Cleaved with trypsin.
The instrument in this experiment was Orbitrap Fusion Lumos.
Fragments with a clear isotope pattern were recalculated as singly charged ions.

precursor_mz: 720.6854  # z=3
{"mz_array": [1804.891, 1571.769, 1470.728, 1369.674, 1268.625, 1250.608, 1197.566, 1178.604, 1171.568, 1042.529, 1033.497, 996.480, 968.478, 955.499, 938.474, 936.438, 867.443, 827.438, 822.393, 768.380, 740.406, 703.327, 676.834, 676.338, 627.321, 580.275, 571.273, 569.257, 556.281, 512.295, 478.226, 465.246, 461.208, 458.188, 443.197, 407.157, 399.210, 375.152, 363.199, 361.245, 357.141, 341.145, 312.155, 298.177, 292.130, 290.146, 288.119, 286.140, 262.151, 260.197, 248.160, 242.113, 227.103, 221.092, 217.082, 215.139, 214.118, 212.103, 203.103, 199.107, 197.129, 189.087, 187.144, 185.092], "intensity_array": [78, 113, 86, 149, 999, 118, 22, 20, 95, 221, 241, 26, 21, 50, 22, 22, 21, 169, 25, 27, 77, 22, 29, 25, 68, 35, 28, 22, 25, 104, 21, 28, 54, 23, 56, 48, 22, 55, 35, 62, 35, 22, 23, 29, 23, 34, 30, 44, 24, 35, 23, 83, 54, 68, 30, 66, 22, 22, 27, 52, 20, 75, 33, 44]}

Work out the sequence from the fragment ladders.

With a charge of 3+, the precursor at m/z 720.6854 amounts to 2159.034 Da as a neutral molecule.

y series | from C-terminus | start H2O + H+ (19.018):
y2 262.151: +243.133 = a gap that may be D + K, or R + S (this step gives no order)
y3 399.210: +137.059 = H
y4 512.295: +113.085 = L/I
y5 627.321: +115.026 = D
y6 740.406: +113.085 = L/I
y7 827.438: +87.032 = S
y8 955.499: +128.061 = Q
y9 1042.529: +87.030 = S
y10 1171.568: +129.039 = E
y11 1268.625: +97.057 = P
y12 1369.674: +101.049 = T
y13 1470.728: +101.054 = T
y14 1571.769: +101.041 = T
Step from the final y ion to the whole peptide (MH+): 588.27 = a gap that this step does not resolve

b ladder from the N-terminus, baseline proton = 1.007:
b2 189.087: +188.080 = a gap that may be G + M, or S + T (this step gives no order)
b(n) 375.152: +186.065 = a gap that may be W, or A + D, or E + G (this step gives no order)

Joining the ladders at b 375.152 and y 1571.769: 214.13 = a gap that may be L/I + T (this step gives no order)

From these steps alone: [188.080][186.065][214.13]TTTPESQSLDLH[243.133]. Any L could be I.

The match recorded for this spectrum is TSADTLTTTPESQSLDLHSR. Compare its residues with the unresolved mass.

Gap 188.080 -> TS (188.080)
Gap 186.065 -> AD (186.064)
Gap 214.13 -> TL (214.132)
Gap 243.133 -> SR (243.133)
Whole peptide: calculated 2159.034 Da, measured 2159.034.

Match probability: 0.99
Fragment matches: 185.09 internal TT-H2O, 187.14 internal TL-CO, 189.09 b2, 197.13 internal TL-H2O, 199.11 internal TP, 203.10 internal TT, 215.14 internal TL, 217.08 internal DT, 227.10 internal PE, 242.11 b3-H2O, 262.15 y2, 288.12 internal ADT, 357.14 b4-H2O, 375.15 b4, 399.21 y3, 458.19 b5-H2O, 512.30 y4, 571.27 b6-H2O, 627.32 y5, 676.34 y12-H2O(2+), 676.83 y12-H2O(2+) M+1, 740.41 y6, 827.44 y7, 938.47 y8-NH3, 955.50 y8, 1042.53 y9, 1171.57 y10, 1250.61 y11-H2O, 1268.63 y11, 1369.67 y12, 1470.73 y13, 1571.77 y14